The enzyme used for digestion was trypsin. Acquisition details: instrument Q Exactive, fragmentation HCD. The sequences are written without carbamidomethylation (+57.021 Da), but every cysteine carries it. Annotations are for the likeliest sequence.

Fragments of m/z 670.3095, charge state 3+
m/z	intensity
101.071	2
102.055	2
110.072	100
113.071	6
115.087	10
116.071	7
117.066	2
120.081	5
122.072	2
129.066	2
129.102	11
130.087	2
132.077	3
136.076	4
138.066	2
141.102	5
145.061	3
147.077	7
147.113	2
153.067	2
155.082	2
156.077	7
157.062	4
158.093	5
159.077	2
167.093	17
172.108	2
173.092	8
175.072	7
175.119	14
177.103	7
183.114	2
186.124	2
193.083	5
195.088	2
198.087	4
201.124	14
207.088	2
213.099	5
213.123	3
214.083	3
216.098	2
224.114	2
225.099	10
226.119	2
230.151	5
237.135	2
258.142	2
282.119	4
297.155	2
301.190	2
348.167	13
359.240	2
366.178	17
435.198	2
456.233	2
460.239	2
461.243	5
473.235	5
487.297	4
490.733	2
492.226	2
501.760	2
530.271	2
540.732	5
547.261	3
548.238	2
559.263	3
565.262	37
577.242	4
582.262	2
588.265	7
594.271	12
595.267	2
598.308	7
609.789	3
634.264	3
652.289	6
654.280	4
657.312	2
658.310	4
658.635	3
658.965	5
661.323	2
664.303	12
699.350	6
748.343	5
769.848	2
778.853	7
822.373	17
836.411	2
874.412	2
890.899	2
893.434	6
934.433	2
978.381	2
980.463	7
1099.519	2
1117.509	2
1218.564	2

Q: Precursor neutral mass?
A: It is 2007.907 Da, since (m/z − 1.00728) × 3 gives that value.

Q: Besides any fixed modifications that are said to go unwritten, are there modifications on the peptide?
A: No modification to report.

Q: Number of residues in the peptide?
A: Length: 19 residues.

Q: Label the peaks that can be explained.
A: 175.119 y1+ +R, 461.243 y4+ +SQA, 598.308 y5+ +H, 699.350 y6+ +T, 836.411 y7+ +H, 893.434 y8+ +G, 980.463 y9+ +S, 490.733 y9++, 1117.509 y10+ +H, 559.263 y10++, 1218.564 y11+ +T, 609.789 y11++, 778.853 y15++, 822.373 y16++ +S, 890.899 y17++ +H, 594.271 y17+++, 366.178 b3+ +EVH, 654.280 b7+, 158.093 y1-NH3+, 1099.519 y10-H2O+, 769.848 y15-H2O++, 348.167 b3-H2O+, 435.198 b4-H2O+, 492.226 b5-H2O+, 102.055 a1+, 201.124 a2+, 664.303 parent-H2O+++, 117.066 int SG-CO, 145.061 int SG, 167.093 int GH-CO, 195.088 int GH, 198.087 int SQ-H2O, 207.088 int HS-H2O, 216.098 int SQ, 225.099 int HS, 237.135 int VH, 282.119 int HSG, 101.071 Q immonium, 110.072 H immonium

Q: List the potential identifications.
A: EVHSGGSHTHSGHTHSQAR (confidence 99%)